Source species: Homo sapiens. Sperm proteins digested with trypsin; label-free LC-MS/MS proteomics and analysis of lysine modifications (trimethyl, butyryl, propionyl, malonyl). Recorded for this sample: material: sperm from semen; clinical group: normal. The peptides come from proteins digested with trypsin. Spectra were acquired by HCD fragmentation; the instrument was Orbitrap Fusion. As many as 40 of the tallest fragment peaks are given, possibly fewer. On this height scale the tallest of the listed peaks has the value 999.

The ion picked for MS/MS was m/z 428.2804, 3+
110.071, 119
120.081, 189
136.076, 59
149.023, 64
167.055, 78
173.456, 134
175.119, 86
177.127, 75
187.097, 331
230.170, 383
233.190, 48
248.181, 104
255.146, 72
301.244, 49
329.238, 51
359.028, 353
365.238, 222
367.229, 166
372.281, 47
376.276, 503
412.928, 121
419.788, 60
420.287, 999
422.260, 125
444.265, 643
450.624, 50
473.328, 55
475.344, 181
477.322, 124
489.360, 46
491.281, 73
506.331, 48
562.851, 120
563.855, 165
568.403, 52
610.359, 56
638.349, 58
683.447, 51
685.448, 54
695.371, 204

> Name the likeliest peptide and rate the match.
[TMT6plex]-VDPIK[TMT6plex]PR
Conf.: highly likely
Other contenders: none found

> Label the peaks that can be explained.
175.119 y1
230.170 cleaved tag
255.146 y2-NH3
301.244 a1
329.238 b1
420.287 y5 2+
444.265 b2
506.331 b5 2+
568.403 internal-PIK[TMT6plex]

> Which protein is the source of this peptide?
Stabilizer of axonemal microtubules 1 (SAXO1, Q8IYX7), residues 117 to 123.

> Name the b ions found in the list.
b1, b2 and b5.